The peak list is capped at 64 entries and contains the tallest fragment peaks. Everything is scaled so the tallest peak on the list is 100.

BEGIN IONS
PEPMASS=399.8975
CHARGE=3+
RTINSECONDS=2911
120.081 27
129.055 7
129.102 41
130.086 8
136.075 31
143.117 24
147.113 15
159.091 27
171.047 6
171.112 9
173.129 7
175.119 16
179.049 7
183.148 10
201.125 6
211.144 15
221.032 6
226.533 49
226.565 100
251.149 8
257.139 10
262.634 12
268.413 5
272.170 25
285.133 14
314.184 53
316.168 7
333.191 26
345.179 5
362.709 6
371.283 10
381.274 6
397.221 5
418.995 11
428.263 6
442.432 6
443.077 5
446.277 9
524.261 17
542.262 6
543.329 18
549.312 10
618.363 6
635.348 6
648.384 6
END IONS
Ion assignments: 120.081 [imm(F)]; 129.102 [y1-H2O]; 130.086 [y1-NH3]; 147.113 [y1]; 159.091 [imm(W)]; 257.139 [a2]; 262.634 [b4-H2O(2+)]; 272.170 [y4(2+)]; 285.133 [b2]; 316.168 [y2-NH3]; 333.191 [y2]; 397.221 [internal-PLW]; 428.263 [y3-H2O]; 446.277 [y3]; 524.261 [b4-H2O]; 542.262 [b4]; 543.329 [y4]
First choice: HFKEIPLWK [99%]
PTMs: none | Chemical formula: C60H88N14O12 | Theoretical neutral mass: 1196.6706 Da | Precursor mass error: +0.0 ppm | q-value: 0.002

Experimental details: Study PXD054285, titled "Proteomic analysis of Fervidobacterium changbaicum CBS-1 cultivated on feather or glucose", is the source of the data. The specimen is from Fervidobacterium changbaicum. Sample conditions: strain: CBS-1; genome: CP026721. The digesting enzyme was trypsin. MS used: Orbitrap Exploris 480.